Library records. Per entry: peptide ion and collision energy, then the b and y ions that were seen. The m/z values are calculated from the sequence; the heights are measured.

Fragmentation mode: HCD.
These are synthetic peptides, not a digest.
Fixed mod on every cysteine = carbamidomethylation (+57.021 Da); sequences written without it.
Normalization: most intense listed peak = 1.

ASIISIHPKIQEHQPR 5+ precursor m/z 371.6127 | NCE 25
136.589|0.002 y2²⁺
159.076|0.063 b2
175.119|0.015 y1
200.619|0.002 y3²⁺
269.148|0.020 y4²⁺
272.172|0.059 y2
333.670|0.005 y5²⁺
378.212|0.072 y9³⁺
397.699|0.008 y6²⁺
400.230|0.035 y3
423.899|0.295 y10³⁺
454.241|0.026 y7²⁺
461.593|0.087 y11³⁺
490.604|0.792 y12³⁺
518.288|0.029 y8²⁺
528.295|1.000 b14³⁺
528.299|1.000 y13³⁺
537.289|0.029 y4
565.993|0.010 y14³⁺
566.815|0.466 y9²⁺
635.344|0.131 y10²⁺
666.332|0.017 y5
691.886|0.032 y11²⁺
735.402|0.064 y12²⁺
791.939|0.002 b14²⁺
791.944|0.002 y13²⁺
794.390|0.014 y6
907.474|0.013 y7
1035.569|0.006 y8
1132.622|0.009 y9

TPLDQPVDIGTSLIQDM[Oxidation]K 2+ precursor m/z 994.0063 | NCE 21
147.113|0.041 y1
199.108|0.042 b2
294.148|0.312 y2
312.192|0.126 b3
409.175|0.139 y3
427.219|0.311 b4
537.234|0.344 y4
555.277|1.000 b5
650.318|0.141 y5
652.330|0.040 b6
668.345|0.027 y12²⁺
716.871|0.096 y13²⁺
751.398|0.263 b7
763.402|0.087 y6
780.901|0.194 y14²⁺
838.414|0.086 y15²⁺
850.434|0.081 y7
866.425|0.423 b8
894.956|0.173 y16²⁺
943.482|0.211 y17²⁺
951.482|0.105 y8
979.509|0.522 b9
1008.503|0.656 y9
1036.531|0.040 b10
1121.587|0.322 y10
1137.579|0.059 b11
1224.611|0.042 b12
1236.614|0.253 y11
1335.682|0.041 y12
1337.695|0.052 b13
1432.735|0.921 y13
1450.779|0.151 b14
1560.794|0.128 y14
1578.837|0.056 b15
1675.821|0.080 y15
1693.864|0.171 b16
1788.905|0.034 y16

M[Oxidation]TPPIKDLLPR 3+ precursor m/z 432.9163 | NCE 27
136.589|0.007 y2²⁺
175.119|0.027 y1
193.132|0.002 y3²⁺
249.090|0.105 b2
249.674|0.003 y4²⁺
272.172|0.198 y2
371.235|0.066 y6²⁺
385.256|0.112 y3
400.205|0.005 b7²⁺
427.777|0.018 y7²⁺
443.196|0.004 b4
476.303|0.440 y8²⁺
498.340|0.117 y4
524.829|1.000 y9²⁺
556.280|0.004 b5
575.353|0.044 y10²⁺
613.367|0.245 y5
741.462|0.085 y6
799.402|0.003 b7
854.546|0.026 y7
951.599|0.085 y8

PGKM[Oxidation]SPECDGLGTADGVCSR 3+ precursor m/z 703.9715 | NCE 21
262.151|0.039 y2
283.176|0.028 b3
382.671|0.052 y7²⁺
422.182|0.171 y3
433.195|0.070 y8²⁺
452.189|0.115 b8²⁺
461.706|0.053 y9²⁺
509.702|0.444 b9²⁺
517.244|0.085 b5
518.248|0.057 y10²⁺
521.250|0.058 y4
538.213|0.151 b10²⁺
546.759|0.035 y11²⁺
578.271|0.371 y5
594.755|1.000 b11²⁺
604.272|0.028 y12²⁺
623.266|0.287 b12²⁺
673.789|0.345 b13²⁺
684.288|0.106 y13²⁺
693.298|0.620 y6
709.308|0.354 b14²⁺
743.339|0.049 b7
764.336|0.475 y7
766.821|0.333 b15²⁺
797.335|0.081 y15²⁺
844.866|0.090 b17²⁺
865.383|0.262 y8
922.405|0.903 y9
924.882|0.030 b18²⁺
1075.418|0.044 b10
1092.510|0.123 y11
1188.502|0.069 b11
1207.537|0.036 y12

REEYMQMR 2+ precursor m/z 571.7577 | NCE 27
175.119|1.000 y1
415.194|0.418 b3
578.257|0.402 b4
709.297|0.420 b5
728.322|0.367 y5
837.356|0.730 b6
857.364|0.163 y6
968.396|0.638 b7
986.407|0.887 y7

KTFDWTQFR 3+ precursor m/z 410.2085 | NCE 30
175.119|0.409 y1
230.150|0.086 b2
322.187|0.569 y2
377.218|0.066 b3
450.246|1.000 y3
492.245|0.338 b4
551.294|0.593 y4
678.325|0.121 b5
852.400|0.150 y6

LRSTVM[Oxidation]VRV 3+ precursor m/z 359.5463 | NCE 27
118.086|0.009 y1
179.116|0.007 b3²⁺
187.132|0.003 y3²⁺
229.640|0.027 b4²⁺
260.649|0.047 y4²⁺
270.192|0.041 b2
274.187|0.173 y2
279.174|0.010 b5²⁺
310.183|0.024 y5²⁺
352.692|0.006 b6²⁺
357.224|0.091 b3
373.256|0.445 y3
458.272|1.000 b4
480.276|0.019 b8²⁺
482.274|0.051 y8²⁺
520.291|0.969 y4
557.341|0.333 b5
619.360|0.030 y5
704.376|0.015 b6

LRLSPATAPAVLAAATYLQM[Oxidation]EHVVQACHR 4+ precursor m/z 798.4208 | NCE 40
175.119|1.000 y1
312.178|0.071 y2
370.227|0.113 b7²⁺
405.745|0.206 b8²⁺
454.272|0.312 b9²⁺
470.309|0.115 b4
472.209|0.085 y3
489.790|0.234 b10²⁺
503.754|0.102 y8²⁺
539.324|0.225 b11²⁺
543.246|0.301 y4
595.866|0.085 b12²⁺
671.304|0.350 y5
739.446|0.262 b7
762.364|0.134 y12²⁺
770.373|0.569 y6
810.483|0.999 b8
869.441|0.386 y7
978.573|0.636 b10
1006.500|0.373 y8
1077.641|0.526 b11
1135.542|0.167 y9

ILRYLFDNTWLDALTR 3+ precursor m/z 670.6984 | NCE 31
175.119|0.099 y1
227.175|0.032 b2
276.167|0.076 y2
344.703|0.011 y6²⁺
383.277|0.048 b3
389.251|0.082 y3
437.743|0.012 y7²⁺
460.288|0.402 y4
488.267|0.008 y8²⁺
518.285|0.040 b8²⁺
568.809|0.075 b9²⁺
575.315|0.930 y5
659.424|0.126 b5
661.848|0.033 b10²⁺
688.399|1.000 y6
806.492|0.103 b6
874.478|0.383 y7
892.460|0.018 y14²⁺
921.519|0.225 b7
975.526|0.062 y8
1035.562|0.180 b8
1089.569|0.021 y9
1136.610|0.261 b9
1204.596|0.016 y10
1322.689|0.046 b10